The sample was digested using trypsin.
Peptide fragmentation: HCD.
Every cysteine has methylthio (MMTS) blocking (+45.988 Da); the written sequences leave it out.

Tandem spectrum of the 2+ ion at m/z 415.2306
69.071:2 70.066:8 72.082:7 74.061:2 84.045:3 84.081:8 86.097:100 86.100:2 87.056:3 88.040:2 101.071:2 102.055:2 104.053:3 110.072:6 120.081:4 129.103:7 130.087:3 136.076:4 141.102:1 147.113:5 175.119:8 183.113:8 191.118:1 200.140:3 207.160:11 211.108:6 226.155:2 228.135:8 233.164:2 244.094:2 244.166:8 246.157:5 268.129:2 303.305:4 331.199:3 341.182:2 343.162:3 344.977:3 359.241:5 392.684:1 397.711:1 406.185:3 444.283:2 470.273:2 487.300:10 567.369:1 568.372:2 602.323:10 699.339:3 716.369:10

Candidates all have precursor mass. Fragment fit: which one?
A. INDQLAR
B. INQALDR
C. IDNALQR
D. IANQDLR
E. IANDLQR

Candidate A. For the b and y ions, the match counts are 8 for A, 4 for B, 4 for C, 2 for D and 2 for E.

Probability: 99%
Fragment matches: immonium Q-17 (84.045) | immonium L/I (86.097) | immonium N (87.056) | immonium D (88.040) | immonium Q (101.071) | y1 (175.119) | a2 (200.140) | b2-17 (211.108) | b2 (228.135) | internal-DQ (244.094) | y2 (246.157) | b3 (343.162) | y3 (359.241) | y4-17 (470.273) | y4 (487.300) | y5 (602.323) | y6-17 (699.339) | y6 (716.369)